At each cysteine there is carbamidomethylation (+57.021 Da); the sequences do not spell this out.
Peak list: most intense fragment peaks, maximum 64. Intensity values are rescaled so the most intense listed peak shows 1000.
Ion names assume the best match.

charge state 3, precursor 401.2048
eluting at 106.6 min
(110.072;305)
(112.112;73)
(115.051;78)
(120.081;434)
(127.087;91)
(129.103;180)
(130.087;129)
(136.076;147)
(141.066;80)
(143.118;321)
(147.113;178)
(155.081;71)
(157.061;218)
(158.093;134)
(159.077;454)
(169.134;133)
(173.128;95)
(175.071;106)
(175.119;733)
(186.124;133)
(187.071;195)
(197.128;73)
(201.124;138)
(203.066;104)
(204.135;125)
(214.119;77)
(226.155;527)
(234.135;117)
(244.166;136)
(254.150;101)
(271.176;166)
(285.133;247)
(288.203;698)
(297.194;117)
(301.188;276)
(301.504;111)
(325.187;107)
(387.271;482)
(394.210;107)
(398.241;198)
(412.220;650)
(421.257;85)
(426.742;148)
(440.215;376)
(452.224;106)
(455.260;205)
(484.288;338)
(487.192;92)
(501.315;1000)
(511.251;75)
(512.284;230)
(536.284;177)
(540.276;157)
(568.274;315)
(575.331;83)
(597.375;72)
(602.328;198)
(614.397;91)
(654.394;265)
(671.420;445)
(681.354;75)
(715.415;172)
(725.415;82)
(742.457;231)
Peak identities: Imm-F at 120.081, Imm-H at 110.072, y3 at 301.188, y5 at 455.260, y6 at 602.328, y4 at 398.241, y1-H2O at 129.103, y1 at 147.113, y7 at 715.415, y8++ at 426.742, y2-H2O at 186.124, y1-NH3 at 130.087, y2 at 204.135, a2 at 175.071, b2 at 203.066, b4 at 487.192
Shortlist: {"SDFHLFGPPGK": 0.99}
PTMs: none | Formula: C57H80N14O15 | Mass error: -0.2 ppm | Bonds covered: 9 of 10 | Precursor neutral mass: 1200.593 Da

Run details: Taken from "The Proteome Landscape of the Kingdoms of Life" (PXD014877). The protease used was trypsin. Instrument and fragmentation method: Q Exactive, HCD.